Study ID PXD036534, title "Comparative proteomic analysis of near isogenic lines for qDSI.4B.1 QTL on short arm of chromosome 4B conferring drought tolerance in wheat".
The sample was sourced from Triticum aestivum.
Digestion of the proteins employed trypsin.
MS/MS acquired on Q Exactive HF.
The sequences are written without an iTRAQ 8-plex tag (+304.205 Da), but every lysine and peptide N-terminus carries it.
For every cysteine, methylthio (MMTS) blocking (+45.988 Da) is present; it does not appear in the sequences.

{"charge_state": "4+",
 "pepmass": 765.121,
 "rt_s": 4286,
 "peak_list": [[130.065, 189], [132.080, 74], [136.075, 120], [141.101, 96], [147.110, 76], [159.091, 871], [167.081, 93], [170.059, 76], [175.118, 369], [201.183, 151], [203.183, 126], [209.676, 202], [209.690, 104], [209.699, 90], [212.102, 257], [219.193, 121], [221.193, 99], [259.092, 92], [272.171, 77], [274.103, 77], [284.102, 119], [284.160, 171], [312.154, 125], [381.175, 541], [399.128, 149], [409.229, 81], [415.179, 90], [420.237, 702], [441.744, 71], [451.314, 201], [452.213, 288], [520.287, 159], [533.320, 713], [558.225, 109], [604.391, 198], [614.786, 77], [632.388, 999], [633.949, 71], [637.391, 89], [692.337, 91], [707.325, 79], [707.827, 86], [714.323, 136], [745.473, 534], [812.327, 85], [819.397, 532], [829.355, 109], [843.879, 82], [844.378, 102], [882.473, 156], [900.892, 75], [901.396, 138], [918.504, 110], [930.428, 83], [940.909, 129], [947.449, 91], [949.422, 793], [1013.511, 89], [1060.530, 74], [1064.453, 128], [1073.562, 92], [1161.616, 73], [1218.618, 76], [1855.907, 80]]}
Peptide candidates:
- DLVIWNDPNSGEWVALDDRCPHR (confidence 99%)
Mods: only the fixed ones; Elemental formula: C126[13C]7H201N38[15N]O40S2; Calculated monoisotopic mass: 3056.4540 Da; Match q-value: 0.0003; Organism: Triticum aestivum; Observed mass: 3056.455 Da
Fragment matches:
175.12: y1
409.23: y3
558.23: y4
714.32: y5
829.36: y6
415.18: y6^2
707.33: y11^2
843.88: y14^2
900.89: y15^2
949.42: y16^2
420.24: b1
533.32: b2
632.39: b3
745.47: b4
812.33: y6-NH3
940.91: y16-NH3^2
604.39: a3
212.10: internal-PN
274.10: internal-SGE
159.09: immonium W
707.83: y11^2 isotope
844.38: y14^2 isotope
901.40: y15^2 isotope